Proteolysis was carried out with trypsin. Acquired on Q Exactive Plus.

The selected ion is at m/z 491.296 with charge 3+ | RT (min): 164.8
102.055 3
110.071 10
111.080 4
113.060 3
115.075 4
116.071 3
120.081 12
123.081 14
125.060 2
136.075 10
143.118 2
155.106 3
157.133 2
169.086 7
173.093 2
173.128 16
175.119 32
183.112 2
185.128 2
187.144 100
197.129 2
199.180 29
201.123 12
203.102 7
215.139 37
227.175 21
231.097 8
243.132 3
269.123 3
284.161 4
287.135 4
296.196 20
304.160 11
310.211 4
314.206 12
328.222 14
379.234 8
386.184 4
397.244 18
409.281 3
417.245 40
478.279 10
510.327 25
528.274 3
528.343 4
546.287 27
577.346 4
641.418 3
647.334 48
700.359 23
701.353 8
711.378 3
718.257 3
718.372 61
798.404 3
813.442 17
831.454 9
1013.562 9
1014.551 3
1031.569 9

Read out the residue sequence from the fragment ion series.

A precursor at m/z 491.296 with charge 3+ means a neutral mass of 1470.866 Da.

y series, C-terminal end first, starting from the mass of water plus a proton (19.018):
y1 175.119: +156.101 = R
y2 304.160: +129.041 = E
y3 417.245: +113.085 = L/I
y4 546.287: +129.042 = E
y5 647.334: +101.047 = T
y6 718.372: +71.038 = A
y7 831.454: +113.082 = L/I
y9 1031.569: +200.115 = a gap, perhaps L/I + S, or T + V
From the last y ion to the intact peptide (MH+): 440.30 = a stretch of undetermined residues

b series, N-terminal residue first, counted from a proton (1.007):
b2 215.139: +214.132 = a gap, perhaps L/I + T
b3 328.222: +113.083 = L/I
b5 528.343: +200.121 = a gap, perhaps L/I + S, or T + V
b6 641.418: +113.075 = L/I

From b 328.222, y 1031.569 and the neutral mass: 113.09 = L/I
From b 528.343, y 1031.569 and the neutral mass: 87.03 = S

The steps fix <gap 214.132>LLSLLATELER, where a mass stands for residues that they leave open. Each L may be isoleucine.

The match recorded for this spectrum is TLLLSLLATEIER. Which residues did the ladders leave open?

- TL: calculated 214.132, observed 214.132
The whole peptide comes to 1470.866 Da, against 1470.866 measured.

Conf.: 99%
Fragment annotation:
- 102.055: imm(E)
- 157.133: int(LA-CO)
- 173.093: int(AT)
- 173.128: int(LS-CO)
- 175.119: y(1)+
- 183.112: int(LS-H2O)
- 185.128: int(LA)
- 187.144: a(2)+
- 197.129: b(2)-H2O+
- 199.180: int(LL-CO)
- 201.123: int(LS)
- 203.102: int(TE-CO)
- 215.139: b(2)+
- 227.175: int(LL)
- 231.097: int(TE)
- 243.132: int(EI)
- 287.135: y(2)-NH3+
- 296.196: int(LLS-H2O)
- 304.160: y(2)+
- 310.211: b(3)-H2O+
- 314.206: int(LLS)
- 328.222: b(3)+
- 417.245: y(3)+
- 510.327: b(5)-H2O+
- 528.274: y(4)-H2O+
- 528.343: b(5)+
- 546.287: y(4)+
- 641.418: b(6)+
- 647.334: y(5)+
- 700.359: y(6)-H2O+
- 718.372: y(6)+
- 813.442: y(7)-H2O+
- 831.454: y(7)+
- 1013.562: y(9)-H2O+
- 1014.551: y(9)-NH3+
- 1031.569: y(9)+